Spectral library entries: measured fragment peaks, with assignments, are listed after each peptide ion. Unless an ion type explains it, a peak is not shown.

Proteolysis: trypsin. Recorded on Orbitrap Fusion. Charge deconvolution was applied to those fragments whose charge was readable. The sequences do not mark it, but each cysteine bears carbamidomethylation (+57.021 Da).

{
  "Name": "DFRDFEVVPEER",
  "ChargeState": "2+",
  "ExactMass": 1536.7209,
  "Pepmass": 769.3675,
  "peakList": [[102.055,0.01,"Imm-E"],[112.087,0.01,"Imm-R-17"],[120.081,0.08,"Imm-F"],[175.119,0.16,"y1"],[235.107,0.02,"a2"],[263.106,0.02,"b2"],[304.162,0.20,"y2"],[419.204,0.03,"b3"],[513.230,0.03,"y4-17"],[530.254,0.06,"y4"],[534.230,0.02,"b4"],[629.326,0.02,"y5"],[728.394,0.04,"y6"],[760.853,0.02,"parent-17(2+)"],[1004.498,0.02,"y8"],[1119.536,0.03,"y9"],[1422.703,0.45,"y11"],[1537.730,1.00,"parent"]]
}
Confidence: 0.99